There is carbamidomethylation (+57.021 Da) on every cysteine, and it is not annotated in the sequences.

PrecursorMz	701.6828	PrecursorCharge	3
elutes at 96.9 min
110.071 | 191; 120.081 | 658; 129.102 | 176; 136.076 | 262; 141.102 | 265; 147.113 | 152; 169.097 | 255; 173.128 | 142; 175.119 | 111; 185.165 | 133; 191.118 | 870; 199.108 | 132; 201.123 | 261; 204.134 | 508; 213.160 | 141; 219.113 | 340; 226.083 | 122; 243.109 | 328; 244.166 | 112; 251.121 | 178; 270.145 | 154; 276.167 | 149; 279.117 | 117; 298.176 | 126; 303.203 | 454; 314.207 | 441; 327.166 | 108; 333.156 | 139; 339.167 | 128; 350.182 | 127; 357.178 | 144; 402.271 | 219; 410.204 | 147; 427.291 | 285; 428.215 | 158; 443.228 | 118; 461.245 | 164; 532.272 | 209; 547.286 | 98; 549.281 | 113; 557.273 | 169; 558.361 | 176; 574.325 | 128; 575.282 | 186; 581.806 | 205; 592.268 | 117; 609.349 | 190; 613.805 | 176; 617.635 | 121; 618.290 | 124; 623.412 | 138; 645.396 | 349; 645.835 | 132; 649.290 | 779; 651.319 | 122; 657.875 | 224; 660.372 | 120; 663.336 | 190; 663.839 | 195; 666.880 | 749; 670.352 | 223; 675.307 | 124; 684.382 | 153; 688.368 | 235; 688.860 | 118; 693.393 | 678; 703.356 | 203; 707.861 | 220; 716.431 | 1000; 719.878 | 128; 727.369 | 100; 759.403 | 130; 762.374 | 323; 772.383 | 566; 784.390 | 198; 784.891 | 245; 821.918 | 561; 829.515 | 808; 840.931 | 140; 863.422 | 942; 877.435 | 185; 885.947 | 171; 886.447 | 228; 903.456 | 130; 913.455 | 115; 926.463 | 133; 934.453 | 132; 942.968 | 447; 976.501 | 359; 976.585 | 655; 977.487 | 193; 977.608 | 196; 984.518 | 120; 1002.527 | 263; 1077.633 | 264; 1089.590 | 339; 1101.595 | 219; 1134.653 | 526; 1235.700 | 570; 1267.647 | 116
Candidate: AFNQVEIRPEMLGHYLGE (0.90)
Modifications: none
Share of listed intensity explained: 22%
Bonds covered: 8 of 17
Protein: Small ribosomal subunit protein uS19 (RPS15, Q01855)
Protein positions: 101-118
Taxon: Saccharomyces cerevisiae
Observed mass: 2102.027 Da
Specificity: one end was not made by the enzyme
Identified fragments: 110.071 Imm-H; 120.081 Imm-F; 136.076 Imm-Y; 191.118 a2; 219.113 b2; 333.156 b3; 339.167 int(QVE-H2O); 357.178 int(QVE); 618.290 y5; 651.319 y11(2+); 675.307 y6; 707.861 y12(2+); 772.383 y13(2+); 821.918 y14(2+); 877.435 y15-NH3(2+); 885.947 y15(2+); 886.447 y15(2+) 13C; 934.453 y16-NH3(2+); 942.968 y16(2+)

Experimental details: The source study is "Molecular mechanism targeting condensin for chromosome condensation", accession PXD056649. Sampled organism(s): Saccharomyces cerevisiae. The digest was prepared with trypsin. The measurements were made on Orbitrap Fusion Lumos.